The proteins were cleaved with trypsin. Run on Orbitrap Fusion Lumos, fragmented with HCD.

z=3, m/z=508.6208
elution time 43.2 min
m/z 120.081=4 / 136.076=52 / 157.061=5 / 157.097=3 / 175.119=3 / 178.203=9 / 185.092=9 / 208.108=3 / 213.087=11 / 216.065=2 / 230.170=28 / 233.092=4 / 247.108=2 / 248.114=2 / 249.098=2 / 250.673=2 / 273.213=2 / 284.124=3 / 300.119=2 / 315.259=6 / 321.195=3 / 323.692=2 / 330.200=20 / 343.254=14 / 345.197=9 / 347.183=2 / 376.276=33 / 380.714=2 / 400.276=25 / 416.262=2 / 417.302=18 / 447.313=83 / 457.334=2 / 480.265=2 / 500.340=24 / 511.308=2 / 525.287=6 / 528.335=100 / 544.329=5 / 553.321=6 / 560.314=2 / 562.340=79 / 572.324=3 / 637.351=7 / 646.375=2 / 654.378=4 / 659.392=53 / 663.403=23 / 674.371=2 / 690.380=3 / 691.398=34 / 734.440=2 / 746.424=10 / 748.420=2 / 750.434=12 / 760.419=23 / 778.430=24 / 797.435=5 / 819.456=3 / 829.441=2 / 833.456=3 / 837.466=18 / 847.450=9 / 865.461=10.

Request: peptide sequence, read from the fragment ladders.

Precursor (3+) at m/z 508.6208: neutral mass 1522.841 Da.

From a start of water plus a proton (19.018), the y ions read from the C-terminal end:
y1 376.276: +357.258 = K(+229.16)
y2 447.313: +71.037 = A
y3 562.340: +115.027 = D
y4 659.392: +97.052 = P
y5 746.424: +87.032 = S
y6 833.456: +87.032 = S
End of the y ladder to MH+: 690.39 = a gap, left open

b-ion ladder, read starting at the N-terminus, from a single proton (1.007):
b1 343.254: +342.247 = L/I with the terminal +229.16
b2 400.276: +57.022 = G
b3 528.335: +128.059 = Q
b4 691.398: +163.063 = Y
b5 778.430: +87.032 = S
b6 865.461: +87.031 = S

Sequence matched: [TMT6plex]-LGQYSSPDAK[TMT6plex] (theoretical mass 1522.840 Da). These steps cannot tell L from I.

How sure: high, 99%
Fragment matches: 136.076 Imm-Y, 157.097 internal SP-CO, 185.092 internal SP, 213.087 internal PD, 230.170 cleaved tag, 284.124 internal PDA, 300.119 internal SPD, 315.259 a1, 321.195 y4-H2O++, 330.200 y4++, 343.254 b1, 376.276 y1, 400.276 b2, 447.313 y2, 500.340 a3, 511.308 b3-NH3, 528.335 b3, 544.329 y3-H2O, 562.340 y3, 659.392 y4, 663.403 a4, 674.371 b4-NH3, 691.398 b4, 746.424 y5, 750.434 a5, 760.419 b5-H2O, 778.430 b5, 833.456 y6, 837.466 a6, 847.450 b6-H2O, 865.461 b6